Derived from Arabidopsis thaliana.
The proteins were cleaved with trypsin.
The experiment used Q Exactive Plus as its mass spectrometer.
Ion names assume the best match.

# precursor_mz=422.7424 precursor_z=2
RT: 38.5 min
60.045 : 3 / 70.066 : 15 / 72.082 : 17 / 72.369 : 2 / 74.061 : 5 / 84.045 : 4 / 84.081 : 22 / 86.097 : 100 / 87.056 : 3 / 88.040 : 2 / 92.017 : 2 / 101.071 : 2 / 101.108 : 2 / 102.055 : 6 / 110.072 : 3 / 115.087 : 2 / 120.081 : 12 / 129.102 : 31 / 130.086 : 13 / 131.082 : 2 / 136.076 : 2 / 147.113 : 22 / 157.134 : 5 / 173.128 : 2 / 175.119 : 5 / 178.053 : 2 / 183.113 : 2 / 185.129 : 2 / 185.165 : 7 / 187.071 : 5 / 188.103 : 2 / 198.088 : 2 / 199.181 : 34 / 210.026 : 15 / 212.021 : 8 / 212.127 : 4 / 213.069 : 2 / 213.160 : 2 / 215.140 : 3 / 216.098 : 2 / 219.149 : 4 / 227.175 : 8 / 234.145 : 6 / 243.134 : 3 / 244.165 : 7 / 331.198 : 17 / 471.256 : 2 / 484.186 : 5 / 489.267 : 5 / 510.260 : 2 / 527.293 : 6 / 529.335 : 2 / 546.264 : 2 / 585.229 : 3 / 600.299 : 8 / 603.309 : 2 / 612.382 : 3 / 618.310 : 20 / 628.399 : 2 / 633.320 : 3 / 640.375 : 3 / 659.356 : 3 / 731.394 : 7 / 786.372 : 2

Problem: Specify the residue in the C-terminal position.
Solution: That is lysine (K).

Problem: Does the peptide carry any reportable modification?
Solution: Nope.

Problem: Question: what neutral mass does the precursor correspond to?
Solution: By the relation M = (m/z − 1.00728) × 2, M is 843.470 Da.

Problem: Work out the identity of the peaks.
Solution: 147.113 -> y1, 234.145 -> y2, 331.198 -> y3, 489.267 -> y5, 618.310 -> y6, 731.394 -> y7, 227.175 -> b2, 129.102 -> y1-H2O, 130.086 -> y1-NH3, 471.256 -> y5-H2O, 600.299 -> y6-H2O, 199.181 -> a2, 187.071 -> int(EG), 215.140 -> int(LE-CO), 243.134 -> int(LE), 60.045 -> imm(S), 70.066 -> imm(P), 74.061 -> imm(T), 84.045 -> imm(E-H2O), 84.081 -> imm(K-NH3), 86.097 -> imm(L/I), 101.108 -> imm(K), 102.055 -> imm(E)

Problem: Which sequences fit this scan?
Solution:
1. LLEGTPSK | 99%

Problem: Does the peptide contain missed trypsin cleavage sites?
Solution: Missed cleavages: none.

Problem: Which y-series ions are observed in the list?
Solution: y1, y2, y3, y5, y6 and y7.

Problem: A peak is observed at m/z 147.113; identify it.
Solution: Ion: y1. m/z: 147.113. Corresponds to the last residue (K), charge 1+.

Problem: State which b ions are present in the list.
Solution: b2.